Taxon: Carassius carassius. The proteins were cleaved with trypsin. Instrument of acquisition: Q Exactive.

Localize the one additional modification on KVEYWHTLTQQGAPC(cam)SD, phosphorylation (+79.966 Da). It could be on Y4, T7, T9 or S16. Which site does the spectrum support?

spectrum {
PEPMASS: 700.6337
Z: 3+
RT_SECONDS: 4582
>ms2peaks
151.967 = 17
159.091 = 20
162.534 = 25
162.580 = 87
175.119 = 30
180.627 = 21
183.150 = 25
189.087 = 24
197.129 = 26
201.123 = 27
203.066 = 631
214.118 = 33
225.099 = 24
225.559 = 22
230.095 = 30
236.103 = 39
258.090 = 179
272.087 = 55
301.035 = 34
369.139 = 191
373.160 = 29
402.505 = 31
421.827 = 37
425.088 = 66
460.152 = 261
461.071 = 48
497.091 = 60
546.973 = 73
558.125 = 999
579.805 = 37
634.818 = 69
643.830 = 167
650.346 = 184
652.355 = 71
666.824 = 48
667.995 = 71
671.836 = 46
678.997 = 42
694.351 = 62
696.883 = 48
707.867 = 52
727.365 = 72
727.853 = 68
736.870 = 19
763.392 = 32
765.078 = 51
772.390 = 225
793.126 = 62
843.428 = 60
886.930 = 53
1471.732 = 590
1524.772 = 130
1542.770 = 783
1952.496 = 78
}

The assignment to S16 agrees with y4 at 558.125, b12 at 1471.732 and b13 at 1542.770, while the assignment to T9 does not. Agreement with y4 at 558.125, b12 at 1471.732 and b13 at 1542.770 is found for S16 but not for T7. y4 at 558.125, b12 at 1471.732 and b13 at 1542.770 can be explained by S16 but not by Y4. The site of modification is S16; the peptide is KVEYWHTLTQQGAPC(cam)S(ph)D.

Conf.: firm, 99%
Explained peaks: imm W at 159.09; y2-H3PO4 at 203.07; internal PC(cam)-CO at 230.10; internal PC(cam) at 258.09; internal PC(cam)S(ph) at 425.09; y4-H3PO4 at 460.15; y3 at 461.07; y4 at 558.13; b9++ at 579.81; b10-H2O++ at 634.82; b10++ at 643.83; b11++ at 707.87; b12-H2O++ at 727.37; b12-NH3++ at 727.85; b6 at 843.43; b12 at 1471.73; b13-H2O at 1524.77; b13 at 1542.77